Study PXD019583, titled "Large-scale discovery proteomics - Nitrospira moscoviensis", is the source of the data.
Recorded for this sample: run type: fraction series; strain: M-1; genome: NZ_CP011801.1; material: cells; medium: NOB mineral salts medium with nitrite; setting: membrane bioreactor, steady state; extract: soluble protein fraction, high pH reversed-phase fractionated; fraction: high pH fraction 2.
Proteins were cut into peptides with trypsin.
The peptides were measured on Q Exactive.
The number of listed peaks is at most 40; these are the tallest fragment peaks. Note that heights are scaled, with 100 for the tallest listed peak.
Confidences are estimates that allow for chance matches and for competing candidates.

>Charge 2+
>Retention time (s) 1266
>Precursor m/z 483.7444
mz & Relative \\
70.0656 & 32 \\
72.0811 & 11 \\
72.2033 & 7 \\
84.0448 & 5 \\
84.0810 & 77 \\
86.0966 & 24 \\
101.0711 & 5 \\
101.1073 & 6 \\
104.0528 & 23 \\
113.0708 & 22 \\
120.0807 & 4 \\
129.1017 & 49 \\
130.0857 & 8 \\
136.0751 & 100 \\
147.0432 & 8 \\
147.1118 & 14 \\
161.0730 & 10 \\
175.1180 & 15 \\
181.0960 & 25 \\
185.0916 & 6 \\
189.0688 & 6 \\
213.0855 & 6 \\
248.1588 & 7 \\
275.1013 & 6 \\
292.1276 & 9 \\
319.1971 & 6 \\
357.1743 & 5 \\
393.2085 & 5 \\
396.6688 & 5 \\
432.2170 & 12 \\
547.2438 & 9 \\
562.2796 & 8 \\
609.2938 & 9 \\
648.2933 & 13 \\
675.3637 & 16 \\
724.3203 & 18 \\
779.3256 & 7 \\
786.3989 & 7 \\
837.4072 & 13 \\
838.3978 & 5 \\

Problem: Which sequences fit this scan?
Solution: YQLDQATK 99%

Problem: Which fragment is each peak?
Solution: 84.0448 Imm-Q-NH3, 84.0810 Imm-K-NH3, 86.0966 Imm-L/I, 101.0711 Imm-Q, 101.1073 Imm-K, 129.1017 y1-H2O, 130.0857 y1-NH3, 136.0751 Imm-Y, 147.1118 y1, 248.1588 y2, 275.1013 b2-NH3, 292.1276 b2, 319.1971 y3, 357.1743 internal QLD, 393.2085 y7-H2O 2+, 562.2796 y5, 648.2933 b5, 675.3637 y6, 786.3989 y7-NH3

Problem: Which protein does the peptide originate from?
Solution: Proteasome-associated ATPase (arc, A0A0K2GG68), residues 65 to 72.

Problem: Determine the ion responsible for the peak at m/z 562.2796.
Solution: Identity of m/z 562.2796: y5 - the last 5 residues (DQATK), charge 1+.

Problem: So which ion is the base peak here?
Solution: m/z 136.0751 = Imm-Y; the immonium ion of tyrosine.

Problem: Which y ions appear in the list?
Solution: y1, y2, y3, y5 and y6.